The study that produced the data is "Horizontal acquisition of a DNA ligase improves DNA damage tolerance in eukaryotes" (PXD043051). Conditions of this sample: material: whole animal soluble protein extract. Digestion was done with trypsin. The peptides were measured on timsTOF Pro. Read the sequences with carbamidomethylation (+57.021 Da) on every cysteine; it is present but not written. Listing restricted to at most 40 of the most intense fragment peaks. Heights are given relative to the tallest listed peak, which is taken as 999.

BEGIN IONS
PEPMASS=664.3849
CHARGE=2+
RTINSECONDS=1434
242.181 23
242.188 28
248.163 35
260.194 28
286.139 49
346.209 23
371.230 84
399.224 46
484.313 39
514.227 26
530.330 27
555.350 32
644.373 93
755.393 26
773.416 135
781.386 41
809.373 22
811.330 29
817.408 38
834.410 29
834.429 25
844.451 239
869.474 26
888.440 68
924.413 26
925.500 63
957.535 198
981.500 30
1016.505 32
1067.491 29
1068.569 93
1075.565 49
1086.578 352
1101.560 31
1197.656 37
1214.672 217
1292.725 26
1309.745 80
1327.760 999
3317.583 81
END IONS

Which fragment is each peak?
242.188 b2; 260.194 y2; 371.230 b3; 484.313 b4; 530.330 y5; 555.350 b5; 644.373 y6; 773.416 y7; 844.451 y8; 869.474 b8; 957.535 y9; 1068.569 b10; 1086.578 y10; 1197.656 y11-NH3; 1214.672 y11; 1327.760 parent

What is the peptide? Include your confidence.
LKELAENAQAIK (high)

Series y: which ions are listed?
y2, y5, y6, y7, y8, y9, y10 and y11.